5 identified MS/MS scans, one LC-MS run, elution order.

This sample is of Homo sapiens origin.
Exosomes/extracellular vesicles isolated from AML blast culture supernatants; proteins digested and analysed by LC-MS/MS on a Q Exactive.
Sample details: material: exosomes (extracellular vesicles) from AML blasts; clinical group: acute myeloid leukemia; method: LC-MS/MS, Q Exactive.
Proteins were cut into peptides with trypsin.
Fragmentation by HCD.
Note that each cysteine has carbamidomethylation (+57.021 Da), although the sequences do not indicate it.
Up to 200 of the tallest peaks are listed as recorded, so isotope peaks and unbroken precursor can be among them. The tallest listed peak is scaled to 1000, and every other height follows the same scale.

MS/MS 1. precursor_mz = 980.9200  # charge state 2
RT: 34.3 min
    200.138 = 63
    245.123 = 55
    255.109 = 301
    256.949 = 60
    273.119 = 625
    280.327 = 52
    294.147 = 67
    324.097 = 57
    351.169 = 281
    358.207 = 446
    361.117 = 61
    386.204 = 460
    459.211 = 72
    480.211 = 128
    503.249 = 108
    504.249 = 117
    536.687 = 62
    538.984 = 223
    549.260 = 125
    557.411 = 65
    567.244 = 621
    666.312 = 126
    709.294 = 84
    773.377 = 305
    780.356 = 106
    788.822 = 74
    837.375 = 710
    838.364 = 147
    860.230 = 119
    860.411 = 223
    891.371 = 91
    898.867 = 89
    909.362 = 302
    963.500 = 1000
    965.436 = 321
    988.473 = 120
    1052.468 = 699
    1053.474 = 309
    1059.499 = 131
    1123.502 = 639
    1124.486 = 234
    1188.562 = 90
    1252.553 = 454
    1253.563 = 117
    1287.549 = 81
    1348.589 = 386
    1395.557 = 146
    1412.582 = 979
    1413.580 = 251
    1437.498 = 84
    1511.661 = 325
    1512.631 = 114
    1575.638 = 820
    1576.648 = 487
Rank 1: GTNIYCEASQGNVSEGM[Oxidation]K - secure
Protein: Oncostatin-M-specific receptor subunit beta (OSMR, Q99650) | Protein positions: 210-227 | Neutral mass: 1959.825 Da | Stretches of unproven order: G1-N3, M17-K18
Fragment matches: a3 = 245.123 | b3-H2O = 255.109 | b3 = 273.119 | y2 = 294.147 | y3 = 351.169 | a4 = 358.207 | internal CEA = 361.117 | b4 = 386.204 | y4 = 480.211 | y5-CH4SO = 503.249 | b5 = 549.260 | y5 = 567.244 | y6 = 666.312 | b6 = 709.294 | y8-CH4SO = 773.377 | y7 = 780.356 | y8 = 837.375 | b8-H2O = 891.371 | y9 = 965.436 | y10-CH4SO = 988.473 | y10 = 1052.468 | y10 13C = 1053.474 | y11-CH4SO = 1059.499 | y11 = 1123.502 | y12 = 1252.553 | y12 13C = 1253.563 | y13-NH3 = 1395.557 | y13 = 1412.582 | y13 13C = 1413.580 | y14 = 1575.638 | y14 13C = 1576.648

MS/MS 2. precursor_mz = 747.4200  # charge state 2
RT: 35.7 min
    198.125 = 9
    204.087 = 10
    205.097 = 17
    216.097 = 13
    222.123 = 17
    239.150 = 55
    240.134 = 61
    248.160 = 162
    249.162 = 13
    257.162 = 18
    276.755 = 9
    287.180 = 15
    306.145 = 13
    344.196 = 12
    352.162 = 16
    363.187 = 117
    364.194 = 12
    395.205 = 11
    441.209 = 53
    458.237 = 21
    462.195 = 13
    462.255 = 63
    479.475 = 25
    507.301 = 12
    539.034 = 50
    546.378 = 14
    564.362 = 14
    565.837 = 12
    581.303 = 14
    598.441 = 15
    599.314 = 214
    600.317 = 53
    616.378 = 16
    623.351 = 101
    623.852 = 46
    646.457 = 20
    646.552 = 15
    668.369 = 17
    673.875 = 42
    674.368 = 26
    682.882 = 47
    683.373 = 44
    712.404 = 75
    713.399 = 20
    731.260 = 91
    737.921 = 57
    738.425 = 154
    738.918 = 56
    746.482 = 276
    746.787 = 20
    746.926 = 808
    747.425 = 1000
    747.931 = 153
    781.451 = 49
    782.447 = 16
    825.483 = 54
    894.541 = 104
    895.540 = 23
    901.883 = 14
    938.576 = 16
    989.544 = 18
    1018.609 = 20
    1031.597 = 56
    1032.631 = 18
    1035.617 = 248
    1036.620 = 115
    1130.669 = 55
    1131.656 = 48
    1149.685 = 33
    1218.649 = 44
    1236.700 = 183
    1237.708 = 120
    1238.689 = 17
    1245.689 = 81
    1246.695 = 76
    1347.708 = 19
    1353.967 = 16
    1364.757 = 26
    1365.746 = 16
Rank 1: KQSNPLLIHVDTK as its M+1 isotope - probable
Protein: Prolyl endopeptidase (PREP, P48147) | Protein positions: 665-677 | Neutral mass: 1492.825 Da (M+1 peak) | Stretches of unproven order: none
Fragment matches: internal QS = 216.097 | b2-H2O = 239.150 | b2-NH3 = 240.134 | y2 = 248.160 | y2 13C = 249.162 | b2 = 257.162 | b3 = 344.196 | internal HVD = 352.162 | y3 = 363.187 | y3 13C = 364.194 | b4-NH3 = 441.209 | b4 = 458.237 | y4 = 462.255 | b9-H2O 2+ = 507.301 | b10 2+ = 565.837 | y5-H2O = 581.303 | y5 = 599.314 | y5 13C = 600.317 | b11 2+ = 623.351 | b11 2+ 13C = 623.852 | b6 = 668.369 | b12 2+ = 673.875 | y12-NH3 2+ = 674.368 | y12 2+ = 682.882 | y6 = 712.404 | precursor-H2O 2+ = 737.921 | precursor-NH3 2+ = 738.425 | precursor 2+ = 746.926 | precursor 2+ 13C = 747.425 | precursor 2+ 13C2 = 747.931 | b7 = 781.451 | y7 = 825.483 | b8 = 894.541 | b8 13C = 895.540 | y8 = 938.576 | y9-NH3 = 1018.609 | b9 = 1031.597 | y9 = 1035.617 | y9 13C = 1036.620 | b10 = 1130.669 | y10-H2O = 1131.656 | y11 = 1236.700 | y11 13C = 1237.708 | b11 = 1245.689 | b11 13C = 1246.695 | y12-NH3 = 1347.708 | y12 = 1364.757

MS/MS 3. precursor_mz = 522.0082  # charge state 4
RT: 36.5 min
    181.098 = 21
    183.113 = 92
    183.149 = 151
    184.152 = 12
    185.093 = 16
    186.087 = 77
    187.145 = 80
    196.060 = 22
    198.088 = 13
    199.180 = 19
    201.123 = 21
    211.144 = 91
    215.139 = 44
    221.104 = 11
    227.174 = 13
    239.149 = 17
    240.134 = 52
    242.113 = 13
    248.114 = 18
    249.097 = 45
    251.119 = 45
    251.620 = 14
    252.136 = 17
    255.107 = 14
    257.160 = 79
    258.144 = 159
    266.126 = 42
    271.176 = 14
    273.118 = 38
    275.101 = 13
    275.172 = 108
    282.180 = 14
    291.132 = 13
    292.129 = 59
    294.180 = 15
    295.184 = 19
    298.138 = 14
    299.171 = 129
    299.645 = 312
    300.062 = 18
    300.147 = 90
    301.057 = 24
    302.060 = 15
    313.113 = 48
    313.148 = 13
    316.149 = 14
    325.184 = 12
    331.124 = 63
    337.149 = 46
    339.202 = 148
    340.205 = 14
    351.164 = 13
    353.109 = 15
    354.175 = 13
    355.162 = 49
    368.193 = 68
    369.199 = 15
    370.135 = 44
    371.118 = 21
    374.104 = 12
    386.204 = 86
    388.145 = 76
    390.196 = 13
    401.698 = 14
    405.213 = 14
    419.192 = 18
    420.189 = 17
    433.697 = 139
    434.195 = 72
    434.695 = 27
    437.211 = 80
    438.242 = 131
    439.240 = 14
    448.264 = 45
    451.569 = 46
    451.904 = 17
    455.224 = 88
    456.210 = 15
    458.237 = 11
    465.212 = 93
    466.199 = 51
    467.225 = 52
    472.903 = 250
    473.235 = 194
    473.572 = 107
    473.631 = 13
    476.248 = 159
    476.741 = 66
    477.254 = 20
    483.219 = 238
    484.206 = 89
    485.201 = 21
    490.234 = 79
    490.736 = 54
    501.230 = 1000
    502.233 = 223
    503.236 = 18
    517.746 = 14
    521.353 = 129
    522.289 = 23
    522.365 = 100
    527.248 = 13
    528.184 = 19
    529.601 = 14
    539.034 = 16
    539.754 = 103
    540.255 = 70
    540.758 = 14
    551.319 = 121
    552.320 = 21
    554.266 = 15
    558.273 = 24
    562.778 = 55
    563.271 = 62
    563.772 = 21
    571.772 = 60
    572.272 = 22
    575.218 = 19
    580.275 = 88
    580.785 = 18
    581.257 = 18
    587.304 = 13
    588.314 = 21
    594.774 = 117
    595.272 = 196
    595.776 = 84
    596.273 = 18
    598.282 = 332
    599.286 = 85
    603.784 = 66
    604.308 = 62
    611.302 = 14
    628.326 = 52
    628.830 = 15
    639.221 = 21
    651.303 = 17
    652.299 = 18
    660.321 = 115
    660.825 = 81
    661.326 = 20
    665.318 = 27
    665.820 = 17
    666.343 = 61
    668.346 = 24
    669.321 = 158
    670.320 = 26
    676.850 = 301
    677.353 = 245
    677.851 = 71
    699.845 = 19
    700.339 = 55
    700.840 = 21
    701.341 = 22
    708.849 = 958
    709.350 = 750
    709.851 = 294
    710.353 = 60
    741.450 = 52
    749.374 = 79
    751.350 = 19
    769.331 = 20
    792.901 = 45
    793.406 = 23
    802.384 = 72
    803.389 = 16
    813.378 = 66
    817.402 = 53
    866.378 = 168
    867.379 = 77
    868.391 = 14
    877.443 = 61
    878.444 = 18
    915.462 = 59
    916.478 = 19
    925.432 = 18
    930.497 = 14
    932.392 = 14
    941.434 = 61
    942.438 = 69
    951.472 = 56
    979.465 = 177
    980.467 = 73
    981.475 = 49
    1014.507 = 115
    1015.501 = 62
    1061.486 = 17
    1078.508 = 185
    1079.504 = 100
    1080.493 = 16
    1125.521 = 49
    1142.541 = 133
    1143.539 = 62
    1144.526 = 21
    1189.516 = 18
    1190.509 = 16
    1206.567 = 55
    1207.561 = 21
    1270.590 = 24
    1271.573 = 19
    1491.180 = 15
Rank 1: LGQSDPAPLQHQM[Oxidation]DIYQK - secure
Protein: Transketolase (TKT, P29401) | Protein positions: 187-204 | Neutral mass: 2084.004 Da | Stretches of unproven order: L1-Q3, Q17-K18
Fragment matches: internal PL-CO = 183.149 | internal PL-CO 13C = 184.152 | internal GQ = 186.087 | internal PL = 211.144 | internal GQS-H2O = 255.107 | y2-H2O = 257.160 | y2-NH3 = 258.144 | internal QH = 266.126 | a3 = 271.176 | internal GQS = 273.118 | y2 = 275.172 | internal APL = 282.180 | internal YQ = 292.129 | b3 = 299.171 | internal QSD-H2O = 313.113 | internal QSD = 331.124 | internal PLQ = 339.202 | internal PLQ 13C = 340.205 | b4-H2O = 368.193 | b4-H2O 13C = 369.199 | b4 = 386.204 | internal GQSD = 388.145 | internal IYQ = 405.213 | y3 = 438.242 | y11 3+ = 472.903 | a5 = 473.235 | b5-H2O = 483.219 | b5-NH3 = 484.206 | b5 = 501.230 | b5 13C = 502.233 | b5 13C2 = 503.236 | precursor-NH3 4+ = 517.746 | internal HQM[Oxidation]D = 528.184 | y8 2+ = 539.754 | y8 2+ 13C = 540.255 | y8 2+ 13C2 = 540.758 | y4 = 551.319 | y4 13C = 552.320 | b6-H2O = 580.275 | b6-NH3 = 581.257 | y9-H2O 2+ = 594.774 | y9-NH3 2+ = 595.272 | y9-NH3 2+ 13C = 595.776 | y9-NH3 2+ 13C2 = 596.273 | b6 = 598.282 | b6 13C = 599.286 | y9 2+ = 603.784 | y10-CH4SO 2+ = 628.326 | y10-CH4SO 2+ 13C = 628.830 | b7-H2O = 651.303 | b7-NH3 = 652.299 | y10 2+ = 660.321 | y10 2+ 13C = 660.825 | y10 2+ 13C2 = 661.326 | y5 = 666.343 | b7 = 669.321 | b7 13C = 670.320 | y11-CH4SO 2+ = 676.850 | y11-CH4SO 2+ 13C = 677.353 | y11-CH4SO 2+ 13C2 = 677.851 | y11-H2O 2+ = 699.845 | y11-NH3 2+ = 700.339 | y11-NH3 2+ 13C = 700.840 | y11-NH3 2+ 13C2 = 701.341 | y11 2+ = 708.849 | y11 2+ 13C = 709.350 | y11 2+ 13C2 = 709.851 | y11 2+ 13C3 = 710.353 | internal PLQHQM[Oxidation] = 751.350 | y13 2+ = 792.901 | y13 2+ 13C = 793.406 | y6 = 813.378 | y7-CH4SO = 877.443 | y7-CH4SO 13C = 878.444 | y7 = 941.434 | y7 13C = 942.438 | y8-NH3 = 1061.486 | y8 = 1078.508 | y8 13C = 1079.504 | y9-NH3 = 1189.516 | y9 = 1206.567 | y9 13C = 1207.561

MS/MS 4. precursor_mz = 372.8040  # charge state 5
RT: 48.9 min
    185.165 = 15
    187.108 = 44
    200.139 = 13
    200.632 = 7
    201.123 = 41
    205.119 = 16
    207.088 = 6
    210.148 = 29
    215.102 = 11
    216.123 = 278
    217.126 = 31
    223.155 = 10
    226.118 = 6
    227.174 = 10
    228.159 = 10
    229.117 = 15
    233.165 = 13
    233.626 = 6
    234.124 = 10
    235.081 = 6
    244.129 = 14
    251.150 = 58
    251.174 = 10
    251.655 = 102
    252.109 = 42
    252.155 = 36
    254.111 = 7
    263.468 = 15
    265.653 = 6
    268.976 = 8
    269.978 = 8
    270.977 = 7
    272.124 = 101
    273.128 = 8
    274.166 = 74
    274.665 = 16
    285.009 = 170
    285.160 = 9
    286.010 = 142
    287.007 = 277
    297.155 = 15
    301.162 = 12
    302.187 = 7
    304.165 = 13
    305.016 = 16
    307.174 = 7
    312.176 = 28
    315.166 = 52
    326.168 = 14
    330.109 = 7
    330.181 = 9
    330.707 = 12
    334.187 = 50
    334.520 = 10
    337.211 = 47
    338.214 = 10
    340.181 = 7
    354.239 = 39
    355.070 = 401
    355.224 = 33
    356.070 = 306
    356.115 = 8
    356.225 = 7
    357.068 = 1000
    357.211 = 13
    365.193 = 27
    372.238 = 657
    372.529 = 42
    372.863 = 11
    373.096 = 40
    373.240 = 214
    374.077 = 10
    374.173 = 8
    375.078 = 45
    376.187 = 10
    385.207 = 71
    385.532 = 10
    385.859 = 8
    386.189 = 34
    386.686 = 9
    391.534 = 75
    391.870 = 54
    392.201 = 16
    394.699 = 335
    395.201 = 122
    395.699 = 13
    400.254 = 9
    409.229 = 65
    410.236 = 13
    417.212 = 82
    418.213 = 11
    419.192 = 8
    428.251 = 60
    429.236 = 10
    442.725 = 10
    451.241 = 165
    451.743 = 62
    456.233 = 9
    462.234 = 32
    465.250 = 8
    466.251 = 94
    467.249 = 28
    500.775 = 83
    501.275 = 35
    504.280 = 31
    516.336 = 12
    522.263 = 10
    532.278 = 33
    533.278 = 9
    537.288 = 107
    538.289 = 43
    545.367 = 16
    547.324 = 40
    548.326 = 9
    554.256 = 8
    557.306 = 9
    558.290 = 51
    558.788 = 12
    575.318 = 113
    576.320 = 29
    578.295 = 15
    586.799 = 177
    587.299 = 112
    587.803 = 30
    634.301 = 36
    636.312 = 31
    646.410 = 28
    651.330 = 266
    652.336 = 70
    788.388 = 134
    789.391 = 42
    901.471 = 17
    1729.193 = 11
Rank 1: AKDLFIGDVIHNAGPHR - secure
Protein: N-acetyllactosaminide beta-1,3-N-acetylglucosaminyltransferase 2 (B3GNT2, Q9NY97) | Protein positions: 267-283 | Neutral mass: 1858.984 Da | Stretches of unproven order: A1-K2, H16-R17
Fragment matches: b2 = 200.139 | y3 2+ = 205.119 | internal AGP = 226.118 | y4 2+ = 233.626 | y7 3+ = 263.468 | internal GDV = 272.124 | internal GDV 13C = 273.128 | b3-H2O = 297.155 | y8 3+ = 301.162 | y2 = 312.176 | b3 = 315.166 | y6 2+ = 326.168 | y9 3+ = 334.187 | y9 3+ 13C = 334.520 | internal KDL = 357.211 | internal IHN = 365.193 | internal DLF = 376.187 | internal IGDV = 385.207 | y7-NH3 2+ = 386.189 | y11 3+ = 391.534 | y11 3+ 13C = 391.870 | y11 3+ 13C2 = 392.201 | y7 2+ = 394.699 | y7 2+ 13C = 395.201 | y7 2+ 13C2 = 395.699 | a4 = 400.254 | y3 = 409.229 | y3 13C = 410.236 | b4 = 428.251 | y8-NH3 2+ = 442.725 | y8 2+ = 451.241 | y8 2+ 13C = 451.743 | y4 = 466.251 | y9 2+ = 500.775 | y9 2+ 13C = 501.275 | internal KDLF = 504.280 | y5 = 537.288 | y5 13C = 538.289 | a5 = 547.324 | a5 13C = 548.326 | b5-H2O = 557.306 | y10 2+ = 558.290 | y10 2+ 13C = 558.788 | b5 = 575.318 | b5 13C = 576.320 | y11 2+ = 586.799 | y11 2+ 13C = 587.299 | y11 2+ 13C2 = 587.803 | y6-NH3 = 634.301 | y6 = 651.330 | y6 13C = 652.336 | y7 = 788.388 | y7 13C = 789.391 | y8 = 901.471

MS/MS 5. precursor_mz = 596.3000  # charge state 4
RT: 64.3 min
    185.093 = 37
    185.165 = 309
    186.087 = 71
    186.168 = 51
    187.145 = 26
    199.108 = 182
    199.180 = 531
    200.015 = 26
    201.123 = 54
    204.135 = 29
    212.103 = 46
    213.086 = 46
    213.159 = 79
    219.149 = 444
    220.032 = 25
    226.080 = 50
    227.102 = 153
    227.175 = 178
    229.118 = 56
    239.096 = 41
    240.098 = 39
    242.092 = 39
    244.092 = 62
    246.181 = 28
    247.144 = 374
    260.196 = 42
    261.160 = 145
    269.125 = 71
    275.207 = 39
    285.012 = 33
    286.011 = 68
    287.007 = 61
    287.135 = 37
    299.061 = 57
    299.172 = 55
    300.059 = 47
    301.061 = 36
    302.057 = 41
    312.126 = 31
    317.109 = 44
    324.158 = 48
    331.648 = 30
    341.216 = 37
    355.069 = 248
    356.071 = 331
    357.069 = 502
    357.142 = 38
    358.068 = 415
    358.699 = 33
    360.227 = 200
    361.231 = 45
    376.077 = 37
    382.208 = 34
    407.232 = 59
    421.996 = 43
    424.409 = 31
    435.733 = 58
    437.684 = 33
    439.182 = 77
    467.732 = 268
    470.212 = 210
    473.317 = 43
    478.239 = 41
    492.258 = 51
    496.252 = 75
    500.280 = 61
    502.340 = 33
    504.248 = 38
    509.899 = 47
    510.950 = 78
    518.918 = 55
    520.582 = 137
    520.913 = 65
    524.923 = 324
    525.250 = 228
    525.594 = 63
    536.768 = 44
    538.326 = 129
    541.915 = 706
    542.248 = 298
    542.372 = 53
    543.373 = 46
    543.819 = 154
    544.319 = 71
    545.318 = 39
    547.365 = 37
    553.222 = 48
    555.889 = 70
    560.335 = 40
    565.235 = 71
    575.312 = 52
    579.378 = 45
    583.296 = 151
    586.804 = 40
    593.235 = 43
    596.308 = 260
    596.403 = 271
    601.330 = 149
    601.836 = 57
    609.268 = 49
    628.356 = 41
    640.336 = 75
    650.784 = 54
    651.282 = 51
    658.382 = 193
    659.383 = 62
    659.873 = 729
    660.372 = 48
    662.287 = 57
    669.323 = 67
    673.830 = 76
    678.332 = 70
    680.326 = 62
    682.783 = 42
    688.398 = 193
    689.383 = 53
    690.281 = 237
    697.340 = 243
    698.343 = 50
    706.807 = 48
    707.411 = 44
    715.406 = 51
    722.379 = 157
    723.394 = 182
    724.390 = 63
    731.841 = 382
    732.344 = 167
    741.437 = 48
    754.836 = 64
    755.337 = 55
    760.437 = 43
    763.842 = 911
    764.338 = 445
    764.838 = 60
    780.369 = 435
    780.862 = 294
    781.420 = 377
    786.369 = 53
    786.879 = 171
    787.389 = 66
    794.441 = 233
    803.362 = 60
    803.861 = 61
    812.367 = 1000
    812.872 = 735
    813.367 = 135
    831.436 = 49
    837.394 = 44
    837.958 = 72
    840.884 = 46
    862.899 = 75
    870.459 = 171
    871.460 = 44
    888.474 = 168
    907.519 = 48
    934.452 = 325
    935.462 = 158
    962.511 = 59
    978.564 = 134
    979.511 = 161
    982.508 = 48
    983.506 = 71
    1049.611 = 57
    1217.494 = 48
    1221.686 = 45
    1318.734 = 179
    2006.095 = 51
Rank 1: VFLLGQTPPEDNHPDLSDM[Oxidation]LK - probable
Protein: N-acetyllactosaminide beta-1,3-N-acetylglucosaminyltransferase 2 (B3GNT2, Q9NY97) | Protein positions: 179-199 | Neutral mass: 2381.171 Da | Stretches of unproven order: V1-F2, G5-Q6, P9-H13, L16-D18, L20-K21
Fragment matches: a2 = 219.149 | b2 = 247.144 | y2 = 260.196 | internal GQT-H2O = 269.125 | internal GQT = 287.135 | internal LGQ = 299.172 | internal PPE = 324.158 | b3 = 360.227 | b3 13C = 361.231 | y3 = 407.232 | y8-CH4SO 2+ = 435.733 | internal PPED = 439.182 | y8 2+ = 467.732 | b4 = 473.317 | y4-H2O = 504.248 | y14 3+ = 541.915 | y14 3+ 13C = 542.248 | internal PPEDN = 553.222 | internal PEDNH = 593.235 | internal PPEDNH = 690.281 | y12-NH3 2+ = 706.807 | y6 = 722.379 | y13-CH4SO 2+ = 731.841 | y13-CH4SO 2+ 13C = 732.344 | b7-H2O = 741.437 | y13-H2O 2+ = 754.836 | y13-H2O 2+ 13C = 755.337 | y13 2+ = 763.842 | y13 2+ 13C = 764.338 | y13 2+ 13C2 = 764.838 | y14-CH4SO 2+ = 780.369 | y14-H2O 2+ = 803.362 | y14-H2O 2+ 13C = 803.861 | y14 2+ = 812.367 | y14 2+ 13C = 812.872 | y14 2+ 13C2 = 813.367 | y7 = 837.394 | y15 2+ = 862.899 | y8-CH4SO = 870.459 | y8-CH4SO 13C = 871.460 | y8 = 934.452 | y8 13C = 935.462